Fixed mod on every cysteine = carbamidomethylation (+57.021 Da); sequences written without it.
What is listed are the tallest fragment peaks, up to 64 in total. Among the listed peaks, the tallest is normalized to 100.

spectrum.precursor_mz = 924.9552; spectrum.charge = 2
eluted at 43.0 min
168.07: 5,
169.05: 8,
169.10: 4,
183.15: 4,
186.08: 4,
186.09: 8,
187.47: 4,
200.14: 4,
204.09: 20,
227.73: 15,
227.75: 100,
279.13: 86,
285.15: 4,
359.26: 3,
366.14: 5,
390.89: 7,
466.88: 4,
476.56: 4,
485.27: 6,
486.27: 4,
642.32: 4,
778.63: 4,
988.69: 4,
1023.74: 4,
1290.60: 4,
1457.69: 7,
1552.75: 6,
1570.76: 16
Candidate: GQVLSVCVEEENIIPY [fairly confident]
Modifications: only the fixed ones | Calculated monoisotopic mass: 1847.8975 Da | Precursor error: -0.9 ppm | Intensity explained: 38% | Backbone bonds with an ion: 5 of 15 | Neutral mass: 1847.896 Da | Peptide ends: one end was not made by the enzyme | Stretches of unproven order: G1-Q2, L4-S5, V6-I13, P15-Y16
Ions assigned: {"186.09": "b2", "279.13": "y2", "285.15": "b3", "485.27": "b5", "1457.69": "b13", "1552.75": "b14-H2O", "1570.76": "b14"}

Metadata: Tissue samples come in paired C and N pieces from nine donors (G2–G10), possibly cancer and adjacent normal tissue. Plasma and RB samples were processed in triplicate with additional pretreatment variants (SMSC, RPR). Digestion: trypsin. Precursors were fragmented using HCD.